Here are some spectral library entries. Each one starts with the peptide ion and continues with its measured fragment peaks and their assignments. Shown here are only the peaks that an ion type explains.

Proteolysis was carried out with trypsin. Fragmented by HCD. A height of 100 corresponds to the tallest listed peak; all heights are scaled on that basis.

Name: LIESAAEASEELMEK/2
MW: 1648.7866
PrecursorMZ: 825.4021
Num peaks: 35
102.055 6 Imm-E
130.087 3 y1-NH3
147.113 9 y1
199.072 5 internal ES-H2O
199.181 100 a2
201.087 7 internal AE
215.139 6 internal IE-CO
217.082 5 internal ES
227.175 38 b2
243.134 10 internal IE
258.145 5 y2-H2O
270.109 15 internal ESA-H2O
272.123 4 internal AAE
276.156 8 y2
288.119 7 internal ESA
330.166 3 internal IES
346.125 4 internal SEE
356.217 10 b3
359.155 6 internal ESAA
407.196 15 y3
417.161 4 internal EASE
425.238 3 b4-H2O
459.207 4 internal SEEL
520.282 17 y4
649.325 9 y5
778.366 7 y6
865.398 22 y7
936.434 25 y8
1047.468 7 y9-H2O
1065.477 26 y9
1136.515 37 y10
1207.549 13 y11
1294.589 20 y12
1405.612 9 y13-H2O
1423.626 30 y13
Match confidence: near certain

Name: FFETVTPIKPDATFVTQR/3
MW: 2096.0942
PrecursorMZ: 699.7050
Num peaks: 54
102.055 2 Imm-E
120.081 100 Imm-F
171.113 4 internal TP-CO
173.129 6 internal TV-CO
175.119 5 y1
183.149 13 internal PI-CO
185.092 2 internal PD-CO
199.108 5 internal TP
201.123 8 internal TV
211.144 9 internal PI
213.087 7 internal PD
231.098 4 internal ET
242.186 4 internal IK
249.124 4 internal TF
267.149 57 a2
277.119 6 internal FE
284.125 2 internal PDA
284.161 2 internal TVT-H2O
294.181 2 internal TPI-H2O
295.144 18 b2
302.171 2 internal TVT
312.192 6 internal TPI
339.239 13 internal PIK
360.156 5 internal FET-H2O
378.166 4 internal FET
387.197 1 y3-NH3
404.225 5 y3
424.187 4 b3
431.216 2 internal ETVT
440.287 3 internal TPIK
503.294 5 y4
507.224 4 b4-H2O
517.767 3 y9^2
525.234 3 b4
581.815 17 y10^2
650.362 5 y5
686.883 13 y12^2
728.402 2 y13-H2O^2
737.407 12 y13^2
751.410 5 y6
786.943 2 y14^2
822.447 15 y7
837.465 8 y15^2
892.982 4 y16-H2O^2
901.986 10 y16^2
937.473 5 y8
975.525 3 y17^2
1016.520 2 y9-H2O
1017.507 2 y9-NH3
1034.527 86 y9
1162.622 12 y10
1275.707 4 y11
1372.759 19 y12
1473.807 3 y13
Match confidence: near certain

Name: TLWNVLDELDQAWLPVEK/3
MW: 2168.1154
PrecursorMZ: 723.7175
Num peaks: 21
101.071 28 Imm-Q
102.055 21 Imm-E
129.102 26 y1-H2O
130.086 13 y1-NH3
147.113 24 y1
159.092 65 Imm-W
187.144 41 a2
197.129 34 b2-H2O
215.139 16 b2
258.145 18 y2-H2O
276.156 18 y2
326.171 17 internal PVE
358.160 10 internal LDE
472.277 100 y4
515.262 9 b4
585.361 24 y5
597.303 8 b5-NH3
614.332 16 b5
771.442 30 y6
842.481 17 y7
971.479 11 b8
Match confidence: near certain

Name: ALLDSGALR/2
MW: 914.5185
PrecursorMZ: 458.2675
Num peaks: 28
157.134 100 a2
158.093 3 y1-NH3
175.119 15 y1
185.129 39 b2
199.181 8 internal LL-CO
201.124 5 internal LD-CO
216.098 2 internal SGA
227.176 4 internal LL
229.119 5 internal LD
242.078 1 internal DSG-H2O
260.088 2 internal DSG
271.177 6 y2-NH3
288.203 2 y2
298.214 1 b3
316.150 2 internal LDS
331.126 3 internal DSGA
359.241 2 y3
416.263 10 y4
485.282 2 y5-H2O
486.265 2 y5-NH3
503.295 78 y5
600.311 6 y6-H2O
601.295 3 y6-NH3
618.322 81 y6
713.395 6 y7-H2O
714.377 1 y7-NH3
731.406 92 y7
844.490 1 y8
Match confidence: near certain